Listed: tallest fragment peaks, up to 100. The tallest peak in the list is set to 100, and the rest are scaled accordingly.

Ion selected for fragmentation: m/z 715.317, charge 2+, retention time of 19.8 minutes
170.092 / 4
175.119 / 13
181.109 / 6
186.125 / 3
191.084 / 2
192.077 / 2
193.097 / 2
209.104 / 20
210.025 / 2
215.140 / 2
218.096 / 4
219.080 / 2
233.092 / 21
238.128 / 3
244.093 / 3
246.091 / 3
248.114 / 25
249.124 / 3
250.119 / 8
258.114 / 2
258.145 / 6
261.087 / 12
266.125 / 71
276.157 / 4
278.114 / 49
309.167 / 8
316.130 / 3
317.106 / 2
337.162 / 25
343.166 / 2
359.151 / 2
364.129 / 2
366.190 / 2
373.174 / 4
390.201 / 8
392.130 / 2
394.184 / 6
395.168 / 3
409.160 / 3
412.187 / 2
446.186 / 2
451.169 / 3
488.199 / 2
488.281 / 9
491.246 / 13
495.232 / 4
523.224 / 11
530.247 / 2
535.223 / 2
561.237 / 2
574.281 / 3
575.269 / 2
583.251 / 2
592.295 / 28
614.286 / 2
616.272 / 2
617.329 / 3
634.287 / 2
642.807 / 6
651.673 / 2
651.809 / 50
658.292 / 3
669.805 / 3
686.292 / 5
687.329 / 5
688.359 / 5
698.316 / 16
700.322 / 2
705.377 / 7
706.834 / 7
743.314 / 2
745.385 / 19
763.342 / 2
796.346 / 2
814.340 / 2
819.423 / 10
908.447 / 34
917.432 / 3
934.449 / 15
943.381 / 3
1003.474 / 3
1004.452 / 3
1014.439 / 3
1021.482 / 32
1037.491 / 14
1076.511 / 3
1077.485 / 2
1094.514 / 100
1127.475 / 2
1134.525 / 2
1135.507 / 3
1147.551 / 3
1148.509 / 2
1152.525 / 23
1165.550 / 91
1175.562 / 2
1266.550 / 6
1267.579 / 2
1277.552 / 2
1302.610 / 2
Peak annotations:
ion	m/z
y2 +EK	276.157
y3 +N	390.201
y4 +T	491.246
y5 +T	592.295
y6 +I	705.377
y7 +N	819.423
y8 +D	934.449
y9 +S	1021.482
y10 +M	1152.525
b2 +YN	278.114
b3 +M	409.160
y2-H2O	258.145
y3-NH3	373.174
y5-H2O	574.281
y5-NH3	575.269
y6-NH3	688.359
y8-NH3	917.432
y9-H2O	1003.474
y9-NH3	1004.452
y10-NH3	1135.507
b2-NH3	261.087
b3-NH3	392.130
a2	250.119
int TTNE	446.186
ID: YNMSDNITTNEK
Match confidence: 99%
Modified residues: none
Chemical formula: C58H92N16O24S
Calculated monoisotopic mass: 1428.6191 Da
Matched intensity: 27%
Backbone bonds with an ion: 9 of 11
Observed mass: 1428.619 Da
Order not shown by the fragments: Y1-N2, E11-K12

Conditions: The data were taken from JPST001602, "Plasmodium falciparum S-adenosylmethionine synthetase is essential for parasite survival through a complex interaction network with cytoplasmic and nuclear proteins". Experimental condition: organism: Plasmodium falciparum; strain: NF54; extract: streptavidin pull-down of biotinylated proteins; method: nanoLC-MS/MS Orbitrap Exploris 480 DDA positive mode. The protein sample was treated with trypsin for digestion. Which fragmentation method? HCD.